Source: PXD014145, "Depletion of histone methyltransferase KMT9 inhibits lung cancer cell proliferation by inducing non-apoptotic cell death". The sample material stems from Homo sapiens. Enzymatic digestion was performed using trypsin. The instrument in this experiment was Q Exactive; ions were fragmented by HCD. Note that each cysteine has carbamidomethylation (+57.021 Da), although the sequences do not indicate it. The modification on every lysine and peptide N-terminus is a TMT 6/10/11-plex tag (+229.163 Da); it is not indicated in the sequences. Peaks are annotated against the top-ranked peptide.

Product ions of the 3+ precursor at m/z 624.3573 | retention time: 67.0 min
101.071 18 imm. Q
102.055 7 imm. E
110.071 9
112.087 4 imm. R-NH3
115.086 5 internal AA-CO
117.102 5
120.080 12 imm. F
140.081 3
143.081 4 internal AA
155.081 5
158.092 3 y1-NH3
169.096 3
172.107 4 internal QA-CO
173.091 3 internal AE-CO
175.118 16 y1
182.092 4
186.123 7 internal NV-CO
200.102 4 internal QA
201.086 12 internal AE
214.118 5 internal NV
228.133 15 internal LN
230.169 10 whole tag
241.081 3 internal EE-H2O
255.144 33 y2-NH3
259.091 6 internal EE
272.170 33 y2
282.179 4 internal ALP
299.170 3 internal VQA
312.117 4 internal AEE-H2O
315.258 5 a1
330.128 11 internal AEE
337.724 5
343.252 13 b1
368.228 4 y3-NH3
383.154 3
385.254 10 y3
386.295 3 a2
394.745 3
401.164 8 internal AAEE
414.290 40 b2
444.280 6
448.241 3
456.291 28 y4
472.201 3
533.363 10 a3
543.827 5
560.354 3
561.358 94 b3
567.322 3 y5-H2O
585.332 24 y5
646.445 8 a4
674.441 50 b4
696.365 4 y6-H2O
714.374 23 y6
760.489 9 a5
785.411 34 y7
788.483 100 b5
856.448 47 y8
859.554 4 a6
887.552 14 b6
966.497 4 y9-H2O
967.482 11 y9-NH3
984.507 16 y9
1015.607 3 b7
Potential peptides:
#1 LAFLNVQAAEEALPR	very strong, 99%
Modified residues: only the fixed ones; Precursor mass error: -0.8 ppm; Share of listed intensity explained: 93%; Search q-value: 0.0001; Species: Homo sapiens; Measured neutral mass: 1870.050 Da; Stretches of unproven order: none